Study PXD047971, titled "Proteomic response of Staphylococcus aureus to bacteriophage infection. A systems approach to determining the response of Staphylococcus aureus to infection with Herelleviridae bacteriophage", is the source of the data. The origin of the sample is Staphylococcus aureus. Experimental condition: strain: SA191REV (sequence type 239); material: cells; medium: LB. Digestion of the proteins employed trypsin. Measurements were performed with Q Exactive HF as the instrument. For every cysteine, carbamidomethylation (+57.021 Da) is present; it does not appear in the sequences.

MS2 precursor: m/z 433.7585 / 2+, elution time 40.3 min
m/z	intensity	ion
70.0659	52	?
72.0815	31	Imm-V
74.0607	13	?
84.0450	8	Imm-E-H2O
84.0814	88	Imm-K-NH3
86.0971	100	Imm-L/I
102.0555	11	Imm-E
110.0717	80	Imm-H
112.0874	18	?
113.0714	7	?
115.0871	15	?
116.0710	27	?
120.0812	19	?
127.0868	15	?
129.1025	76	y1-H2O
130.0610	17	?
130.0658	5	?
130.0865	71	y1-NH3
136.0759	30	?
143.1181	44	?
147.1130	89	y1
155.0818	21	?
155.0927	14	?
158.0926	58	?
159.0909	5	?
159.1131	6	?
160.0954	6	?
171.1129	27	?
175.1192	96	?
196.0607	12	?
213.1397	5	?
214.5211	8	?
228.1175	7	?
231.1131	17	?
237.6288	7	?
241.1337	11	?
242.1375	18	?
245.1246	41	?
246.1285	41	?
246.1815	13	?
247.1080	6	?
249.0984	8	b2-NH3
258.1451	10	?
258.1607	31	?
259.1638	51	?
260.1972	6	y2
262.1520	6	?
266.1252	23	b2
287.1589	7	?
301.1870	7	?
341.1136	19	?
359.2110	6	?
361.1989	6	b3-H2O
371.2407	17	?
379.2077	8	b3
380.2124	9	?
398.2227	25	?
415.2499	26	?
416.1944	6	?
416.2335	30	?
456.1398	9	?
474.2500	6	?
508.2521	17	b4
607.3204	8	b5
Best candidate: HQIEVIK - 95%
PTMs: none | Formula: C39H67N11O11 | Calculated monoisotopic mass: 865.5022 Da | Precursor mass error: +0.3 ppm | Explained intensity: 40% | Bond coverage: 5 of 6 | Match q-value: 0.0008 | Order not fixed by the main ion series: H1-Q2